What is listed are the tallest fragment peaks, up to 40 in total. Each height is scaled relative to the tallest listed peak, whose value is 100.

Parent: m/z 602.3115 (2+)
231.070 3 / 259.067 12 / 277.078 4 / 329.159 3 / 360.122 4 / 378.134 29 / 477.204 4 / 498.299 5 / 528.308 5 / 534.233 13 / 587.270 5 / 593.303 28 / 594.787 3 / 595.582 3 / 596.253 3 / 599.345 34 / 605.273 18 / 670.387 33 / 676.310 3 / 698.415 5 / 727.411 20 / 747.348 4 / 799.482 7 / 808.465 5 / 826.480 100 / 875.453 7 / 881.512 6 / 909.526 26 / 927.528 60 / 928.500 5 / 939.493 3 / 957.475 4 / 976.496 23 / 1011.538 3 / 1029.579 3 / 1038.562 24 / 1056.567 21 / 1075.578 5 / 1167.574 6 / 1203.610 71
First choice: GAVTKAAAGVTEE
Confidence in the match: 99%
Formula: C50H86N14O20; Calculated monoisotopic mass: 1202.6143 Da; Precursor mass error: -4.8 ppm; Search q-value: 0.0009; Source protein: Uterine Lumin Expressed/locailized (ule-3, Q18947); Measured neutral mass: 1202.608 Da; Stretches of unproven order: G1-A2
Interpreted peaks: 528.31 -> b6 | 534.23 -> y5 | 587.27 -> y6-H2O | 593.30 -> p-H2O++ | 599.35 -> b7 | 605.27 -> y6 | 670.39 -> b8 | 676.31 -> y7 | 727.41 -> b9 | 747.35 -> y8 | 808.47 -> b10-H2O | 826.48 -> b10 | 875.45 -> y9 | 909.53 -> b11-H2O | 927.53 -> b11 | 976.50 -> y10 | 1038.56 -> b12-H2O | 1056.57 -> b12 | 1075.58 -> y11

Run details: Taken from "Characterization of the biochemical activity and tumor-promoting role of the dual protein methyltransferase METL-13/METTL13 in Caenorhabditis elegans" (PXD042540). The sample analysed here came from Caenorhabditis elegans. Digest: Glu-C.